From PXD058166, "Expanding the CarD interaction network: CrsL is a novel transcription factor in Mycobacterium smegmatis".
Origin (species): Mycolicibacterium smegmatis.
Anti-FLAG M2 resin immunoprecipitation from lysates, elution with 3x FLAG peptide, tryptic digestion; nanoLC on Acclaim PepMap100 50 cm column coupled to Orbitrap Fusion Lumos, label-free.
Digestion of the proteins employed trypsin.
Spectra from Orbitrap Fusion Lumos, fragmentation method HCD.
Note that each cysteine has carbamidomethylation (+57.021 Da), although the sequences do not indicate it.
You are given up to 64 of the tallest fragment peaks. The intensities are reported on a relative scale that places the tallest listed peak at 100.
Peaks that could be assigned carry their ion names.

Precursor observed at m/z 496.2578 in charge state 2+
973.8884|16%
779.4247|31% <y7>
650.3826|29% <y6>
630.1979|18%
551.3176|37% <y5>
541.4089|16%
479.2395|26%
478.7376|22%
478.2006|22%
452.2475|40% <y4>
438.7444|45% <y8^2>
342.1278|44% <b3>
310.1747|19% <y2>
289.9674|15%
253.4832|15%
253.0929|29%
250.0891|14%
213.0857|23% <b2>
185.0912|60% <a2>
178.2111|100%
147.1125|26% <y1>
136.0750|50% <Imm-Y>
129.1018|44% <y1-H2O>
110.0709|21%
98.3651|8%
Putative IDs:
1. DPEVVAAYK | 99%
Modifications: none
Calculated monoisotopic mass: 990.5022 Da
Precursor error: -1.2 ppm
Explained intensity: 58%
Cleavages seen: 7 of 8
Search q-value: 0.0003
Source protein: Monoacylglycerol lipase (MSMEG_0220, A0QNZ7)
Position in protein: 175-183
Taxon: Mycolicibacterium smegmatis
Measured neutral mass: 990.501 Da